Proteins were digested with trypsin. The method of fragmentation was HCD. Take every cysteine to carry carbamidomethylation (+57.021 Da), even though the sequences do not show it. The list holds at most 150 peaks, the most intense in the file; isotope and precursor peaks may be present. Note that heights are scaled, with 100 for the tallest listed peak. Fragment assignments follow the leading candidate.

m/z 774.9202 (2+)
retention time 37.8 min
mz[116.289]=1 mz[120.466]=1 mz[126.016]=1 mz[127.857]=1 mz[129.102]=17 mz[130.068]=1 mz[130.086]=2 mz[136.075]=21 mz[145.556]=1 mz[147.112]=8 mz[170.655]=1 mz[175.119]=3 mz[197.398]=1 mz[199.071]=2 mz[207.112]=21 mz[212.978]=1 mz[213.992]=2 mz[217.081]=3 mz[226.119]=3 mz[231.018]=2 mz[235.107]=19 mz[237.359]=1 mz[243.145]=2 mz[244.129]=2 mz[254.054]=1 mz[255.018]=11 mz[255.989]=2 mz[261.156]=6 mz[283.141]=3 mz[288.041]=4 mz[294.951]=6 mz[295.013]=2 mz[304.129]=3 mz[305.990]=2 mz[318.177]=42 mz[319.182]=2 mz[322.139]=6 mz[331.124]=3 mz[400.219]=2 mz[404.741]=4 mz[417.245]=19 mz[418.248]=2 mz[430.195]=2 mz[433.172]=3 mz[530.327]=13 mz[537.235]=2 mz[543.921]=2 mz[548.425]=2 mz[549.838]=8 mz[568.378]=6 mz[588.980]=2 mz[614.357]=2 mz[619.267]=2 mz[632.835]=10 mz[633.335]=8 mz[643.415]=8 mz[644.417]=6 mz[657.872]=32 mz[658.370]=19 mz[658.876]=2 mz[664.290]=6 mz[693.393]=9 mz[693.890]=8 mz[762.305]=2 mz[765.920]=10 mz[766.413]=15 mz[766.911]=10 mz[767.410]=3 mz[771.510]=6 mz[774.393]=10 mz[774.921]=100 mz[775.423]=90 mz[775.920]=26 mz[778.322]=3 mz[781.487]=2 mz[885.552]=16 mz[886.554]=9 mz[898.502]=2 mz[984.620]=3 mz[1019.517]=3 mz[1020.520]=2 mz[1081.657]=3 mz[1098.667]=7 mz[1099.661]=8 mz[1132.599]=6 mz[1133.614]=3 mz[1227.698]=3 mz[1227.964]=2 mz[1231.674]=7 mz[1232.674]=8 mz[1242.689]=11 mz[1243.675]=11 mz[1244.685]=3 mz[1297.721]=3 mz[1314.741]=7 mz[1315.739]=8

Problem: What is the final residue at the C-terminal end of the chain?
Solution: K, lysine.

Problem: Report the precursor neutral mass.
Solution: Evaluating 2 × (m/z − 1.00728) gives 1547.826 Da.

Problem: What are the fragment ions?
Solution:
* 147.112 = y1 +K
* 261.156 = y2 +N
* 318.177 = y3 +G
* 417.245 = y4 +V
* 530.327 = y5 +L
* 643.415 = y6 +L
* 771.510 = y7 +K
* 885.552 = y8 +N
* 984.620 = y9 +V
* 1098.667 = y10 +N
* 549.838 = y10^2
* 1227.698 = y11 +E
* 614.357 = y11^2
* 1314.741 = y12 +S
* 657.872 = y12^2
* 693.393 = y13^2 +A
* 235.107 = b2 +YA
* 322.139 = b3 +S
* 664.290 = b6 +ENV
* 1019.517 = b9 +NKL
* 1132.599 = b10 +L
* 1231.674 = b11 +V
* 129.102 = y1-H2O
* 130.086 = y1-NH3
* 243.145 = y2-H2O
* 244.129 = y2-NH3
* 400.219 = y4-NH3
* 1297.721 = y12-NH3
* 304.129 = b3-H2O
* 433.172 = b4-H2O
* 207.112 = a2
* 765.920 = prec-H2O^2
* 766.413 = prec-NH3^2
* 774.921 = prec^2
* 199.071 = int(SE-H2O)
* 217.081 = int(SE)
* 331.124 = int(SEN)
* 430.195 = int(SENV)
* 136.075 = immonium Y
* 319.182 = y3+i
* 418.248 = y4+i
* 644.417 = y6+i
* 658.370 = y12^2+i
* 658.876 = y12^2+2i
* 693.890 = y13^2+i
* 766.911 = prec-NH3^2+i
* 767.410 = prec-NH3^2+2i
* 775.423 = prec^2+i
* 775.920 = prec^2+2i
* 886.554 = y8+i
* 1020.520 = b9+i
* 1232.674 = b11+i
* 1315.739 = y12+i

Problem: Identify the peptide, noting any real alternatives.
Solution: YASENVNKLLVGNK (high, 99%)

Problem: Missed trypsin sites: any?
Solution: 1 in total, after K8.

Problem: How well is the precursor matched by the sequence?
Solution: The calculated m/z is 774.9227, so the error is -3.2 ppm.